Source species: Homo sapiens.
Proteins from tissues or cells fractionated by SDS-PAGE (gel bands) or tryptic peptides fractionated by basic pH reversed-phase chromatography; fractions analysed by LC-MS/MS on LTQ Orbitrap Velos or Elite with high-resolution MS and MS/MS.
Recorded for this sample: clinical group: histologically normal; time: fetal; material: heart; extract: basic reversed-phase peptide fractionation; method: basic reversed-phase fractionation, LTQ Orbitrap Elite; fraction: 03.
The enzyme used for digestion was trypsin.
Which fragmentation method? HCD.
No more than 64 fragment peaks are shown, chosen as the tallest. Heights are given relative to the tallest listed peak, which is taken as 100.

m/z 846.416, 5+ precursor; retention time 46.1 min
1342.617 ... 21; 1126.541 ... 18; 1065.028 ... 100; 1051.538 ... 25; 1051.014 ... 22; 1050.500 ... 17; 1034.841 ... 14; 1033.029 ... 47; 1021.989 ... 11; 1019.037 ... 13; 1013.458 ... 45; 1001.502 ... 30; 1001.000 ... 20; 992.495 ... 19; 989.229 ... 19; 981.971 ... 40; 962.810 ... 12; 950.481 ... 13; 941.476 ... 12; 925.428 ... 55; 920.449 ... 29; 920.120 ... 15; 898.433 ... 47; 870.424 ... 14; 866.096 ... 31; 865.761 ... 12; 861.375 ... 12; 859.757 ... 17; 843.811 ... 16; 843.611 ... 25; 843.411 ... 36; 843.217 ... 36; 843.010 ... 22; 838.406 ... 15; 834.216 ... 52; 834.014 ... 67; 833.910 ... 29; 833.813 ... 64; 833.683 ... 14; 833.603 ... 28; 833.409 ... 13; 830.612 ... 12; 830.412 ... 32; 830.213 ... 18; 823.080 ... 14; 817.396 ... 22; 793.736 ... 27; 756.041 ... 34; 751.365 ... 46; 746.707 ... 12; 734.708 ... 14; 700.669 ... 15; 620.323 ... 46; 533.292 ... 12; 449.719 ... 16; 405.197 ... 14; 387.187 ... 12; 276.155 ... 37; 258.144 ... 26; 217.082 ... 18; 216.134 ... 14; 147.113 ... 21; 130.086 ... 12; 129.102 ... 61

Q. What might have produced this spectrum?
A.
- IM[Oxidation]AEREDEELLRPVTTTQHLSEYKSELDFMSKEEK, firm, 99%

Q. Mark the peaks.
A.
y1-H2O+: 129.10
y1-NH3+: 130.09
y1+: 147.11
internal-KS: 216.13
internal-SE: 217.08
y2-H2O+: 258.14
y2+: 276.16
y3-H2O+: 387.19
y3+: 405.20
y7++: 449.72
y4+: 533.29
y5+: 620.32
y17+++: 700.67
y6+: 751.37
b19+++: 756.04
b20+++: 793.74
y13++: 817.40
precursor-NH3^5: 843.01
precursor-NH3^5 13C: 843.22
precursor-NH3^5 13C2: 843.41
precursor-NH3^5 13C3: 843.61
b7+: 861.38
b22+++: 865.76
b22+++ 13C: 866.10
y7+: 898.43
b23+++: 920.12
b23+++ 13C: 920.45
y15++: 925.43
b16-H2O++: 941.48
b16++: 950.48
b24+++: 962.81
y16++: 981.97
b17-NH3++: 992.50
b17++: 1001.00
b17++ 13C: 1001.50
y8+: 1013.46
b26+++: 1034.84
y17++: 1050.50
b18++: 1065.03
y9+: 1126.54
y11+: 1342.62